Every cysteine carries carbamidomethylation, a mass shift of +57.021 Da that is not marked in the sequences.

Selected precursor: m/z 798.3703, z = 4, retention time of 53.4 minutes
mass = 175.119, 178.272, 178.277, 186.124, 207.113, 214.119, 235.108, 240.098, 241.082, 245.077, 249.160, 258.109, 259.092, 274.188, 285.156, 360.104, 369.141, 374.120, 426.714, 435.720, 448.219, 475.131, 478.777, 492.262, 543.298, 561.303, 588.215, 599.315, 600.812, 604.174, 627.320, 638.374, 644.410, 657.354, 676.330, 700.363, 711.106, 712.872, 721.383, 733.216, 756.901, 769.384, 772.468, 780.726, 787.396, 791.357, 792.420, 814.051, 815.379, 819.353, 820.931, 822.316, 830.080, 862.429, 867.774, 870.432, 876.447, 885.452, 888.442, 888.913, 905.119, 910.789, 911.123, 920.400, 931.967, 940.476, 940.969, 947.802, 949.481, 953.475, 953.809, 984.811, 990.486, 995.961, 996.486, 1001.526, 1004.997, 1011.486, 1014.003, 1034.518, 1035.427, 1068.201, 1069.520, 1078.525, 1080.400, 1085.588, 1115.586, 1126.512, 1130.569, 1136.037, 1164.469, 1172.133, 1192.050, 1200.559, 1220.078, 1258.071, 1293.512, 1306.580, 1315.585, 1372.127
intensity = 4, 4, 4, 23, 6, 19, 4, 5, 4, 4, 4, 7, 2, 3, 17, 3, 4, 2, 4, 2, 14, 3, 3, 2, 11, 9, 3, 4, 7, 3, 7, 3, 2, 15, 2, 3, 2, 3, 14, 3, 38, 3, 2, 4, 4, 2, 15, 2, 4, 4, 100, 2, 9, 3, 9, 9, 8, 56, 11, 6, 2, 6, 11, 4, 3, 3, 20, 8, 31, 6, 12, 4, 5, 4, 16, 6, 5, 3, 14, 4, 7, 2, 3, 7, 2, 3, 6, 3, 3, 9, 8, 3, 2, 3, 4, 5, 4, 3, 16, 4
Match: NVAYIDDEDEEQEGAAQLDEMGLPVQRR
Estimated confidence: 0.99
Mods: none; Theoretical neutral mass: 3189.4521 Da; Bonds covered: 20 of 27; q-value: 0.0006; Protein's organism: Saccharomyces cerevisiae; Neutral mass: 3189.452 Da
Peak labels: {"175.119": "y1", "186.124": "a2", "207.113": "internal AY-CO", "214.119": "b2", "235.108": "internal AY", "240.098": "internal EQ-H2O", "241.082": "internal EE-H2O", "245.077": "internal DE", "258.109": "internal EQ", "259.092": "internal EE", "285.156": "b3", "360.104": "internal DDE", "374.120": "internal EDE", "448.219": "b4", "475.131": "internal DDED", "478.777": "y8++", "543.298": "y9++", "561.303": "b5", "600.812": "y10++", "638.374": "y5-NH3", "657.354": "y11++", "676.330": "b6", "712.872": "y12-NH3++", "721.383": "y12++", "756.901": "y13++", "791.357": "b7", "792.420": "y14++", "820.931": "y15++", "876.447": "y16-H2O++", "885.452": "y16++", "920.400": "b8", "940.476": "y17-H2O++", "940.969": "y17-NH3++", "949.481": "y17++", "1004.997": "y18-H2O++", "1014.003": "y18++", "1035.427": "b9", "1069.520": "y19-H2O++", "1078.525": "y19++", "1085.588": "y9", "1136.037": "y20++", "1164.469": "b10", "1192.050": "y21-NH3++", "1200.559": "y21++", "1258.071": "y22++", "1293.512": "b11", "1306.580": "y23-H2O++", "1315.585": "y23++", "1372.127": "y24++"}

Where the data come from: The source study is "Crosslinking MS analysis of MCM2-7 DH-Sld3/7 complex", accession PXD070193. The sample was obtained from Saccharomyces cerevisiae. Crosslinking mass spectrometry was used to check the 3D organisation of the phosphorylated MCM2-7 double hexamer bound to Sld3-Sld7, especially the flexible Sld3/7 regions, in support of cryo-EM models. A single BS3-crosslinked preparation was digested and fractionated by size exclusion chromatography, and each fraction was analysed by LC-MS/MS, with some fractions injected twice. Sample conditions: run type: fraction series; material: purified MCM2-7 double hexamer-Sld3/Sld7 protein complex; treatment: BS3 crosslinking; dose: 5 mM BS3; extract: tryptic peptides, size exclusion enriched crosslinked peptides; fraction: SEC fraction 7. Digestion: trypsin. Acquisition instrument: Orbitrap Fusion Lumos.